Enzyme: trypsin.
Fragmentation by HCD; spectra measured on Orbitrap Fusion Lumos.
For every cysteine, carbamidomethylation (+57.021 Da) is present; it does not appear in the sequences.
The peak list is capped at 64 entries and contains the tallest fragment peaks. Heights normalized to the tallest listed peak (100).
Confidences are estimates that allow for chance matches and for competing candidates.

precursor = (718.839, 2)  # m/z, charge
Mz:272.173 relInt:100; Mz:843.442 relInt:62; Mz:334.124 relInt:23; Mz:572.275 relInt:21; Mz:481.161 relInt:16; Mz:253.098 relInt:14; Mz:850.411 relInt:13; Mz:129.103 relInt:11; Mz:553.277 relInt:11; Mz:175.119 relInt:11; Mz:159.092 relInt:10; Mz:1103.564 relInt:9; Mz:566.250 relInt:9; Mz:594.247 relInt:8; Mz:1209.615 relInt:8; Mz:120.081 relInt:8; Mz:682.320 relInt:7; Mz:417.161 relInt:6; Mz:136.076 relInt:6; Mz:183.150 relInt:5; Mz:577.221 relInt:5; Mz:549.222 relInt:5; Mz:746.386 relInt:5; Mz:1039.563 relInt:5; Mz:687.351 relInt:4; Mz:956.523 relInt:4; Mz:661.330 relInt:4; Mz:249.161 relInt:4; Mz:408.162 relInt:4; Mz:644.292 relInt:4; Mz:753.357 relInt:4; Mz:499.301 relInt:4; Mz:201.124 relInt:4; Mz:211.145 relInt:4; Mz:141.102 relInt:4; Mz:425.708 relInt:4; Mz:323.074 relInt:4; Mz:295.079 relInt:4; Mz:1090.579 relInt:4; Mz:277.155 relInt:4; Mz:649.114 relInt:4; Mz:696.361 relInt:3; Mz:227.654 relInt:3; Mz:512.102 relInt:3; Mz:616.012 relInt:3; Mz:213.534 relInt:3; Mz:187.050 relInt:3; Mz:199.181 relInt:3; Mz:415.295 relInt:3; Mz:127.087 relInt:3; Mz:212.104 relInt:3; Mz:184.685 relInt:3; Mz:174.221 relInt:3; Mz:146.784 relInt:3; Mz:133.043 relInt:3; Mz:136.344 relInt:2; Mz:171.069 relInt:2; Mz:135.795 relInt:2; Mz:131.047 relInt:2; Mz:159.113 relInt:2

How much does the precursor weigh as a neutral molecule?
A neutral mass of 1435.663 Da follows from (m/z − 1.00728) × 2.

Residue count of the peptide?
11 residues in total.

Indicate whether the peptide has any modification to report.
Yes (oxidation on M2 and oxidation on M3).

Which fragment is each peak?
y1+ = 175.119, y2+ = 272.173, y6+ = 746.386, y7+ = 843.442, y8+ = 956.523, y9+ = 1103.564, b2+ = 334.124, b3+ = 481.161, b4+ = 594.247, y9-CH4SO+ = 1039.563, b3-CH4SO+ = 417.161, a4+ = 566.250, int(IP-CO) = 183.150, int(IP) = 211.145, int(M[Oxidation]M[Oxidation]) = 295.079, int(M[Oxidation]M[Oxidation]I) = 408.162, int(PPYVD) = 572.275, imm. Y = 136.076, imm. W = 159.092

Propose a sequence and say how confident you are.
WM[Oxidation]M[Oxidation]IPPYVDPR [0.98]

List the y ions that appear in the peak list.
y1, y2, y6, y7, y8 and y9.

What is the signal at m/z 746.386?
The peak at m/z 746.386 is assigned to y6+, which represents the last 6 residues (PYVDPR), charge 1+.